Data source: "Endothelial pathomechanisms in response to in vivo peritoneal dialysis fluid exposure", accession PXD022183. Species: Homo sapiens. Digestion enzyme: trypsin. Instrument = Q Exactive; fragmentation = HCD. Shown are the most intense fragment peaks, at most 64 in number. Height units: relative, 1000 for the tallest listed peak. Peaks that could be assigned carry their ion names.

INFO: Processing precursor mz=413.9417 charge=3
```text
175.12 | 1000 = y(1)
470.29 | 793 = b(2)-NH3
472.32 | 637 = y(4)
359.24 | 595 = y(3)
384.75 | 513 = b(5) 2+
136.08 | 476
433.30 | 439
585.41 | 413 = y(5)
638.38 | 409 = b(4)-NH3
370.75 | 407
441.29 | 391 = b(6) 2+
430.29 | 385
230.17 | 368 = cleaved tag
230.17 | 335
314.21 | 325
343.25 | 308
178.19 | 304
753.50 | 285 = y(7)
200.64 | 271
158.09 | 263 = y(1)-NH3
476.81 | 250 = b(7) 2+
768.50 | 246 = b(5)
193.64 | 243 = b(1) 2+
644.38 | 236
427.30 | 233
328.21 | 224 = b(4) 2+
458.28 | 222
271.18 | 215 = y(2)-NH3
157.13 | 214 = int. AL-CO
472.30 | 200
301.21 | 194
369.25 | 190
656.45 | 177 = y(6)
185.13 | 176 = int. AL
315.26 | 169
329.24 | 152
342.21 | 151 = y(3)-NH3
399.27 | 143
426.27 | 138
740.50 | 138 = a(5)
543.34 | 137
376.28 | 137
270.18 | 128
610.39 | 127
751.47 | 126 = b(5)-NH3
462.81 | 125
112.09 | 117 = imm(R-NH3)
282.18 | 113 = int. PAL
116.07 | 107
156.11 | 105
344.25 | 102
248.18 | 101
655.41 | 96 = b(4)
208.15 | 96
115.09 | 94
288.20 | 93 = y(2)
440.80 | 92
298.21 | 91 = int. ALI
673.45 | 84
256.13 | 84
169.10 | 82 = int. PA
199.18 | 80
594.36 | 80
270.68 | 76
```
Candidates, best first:
- [TMT6plex]-RTPALIALR (firm)
Molecular formula: C53[13C]4H103N16[15N]O13; Bond coverage: 8 of 8; Measured neutral mass: 1238.803 Da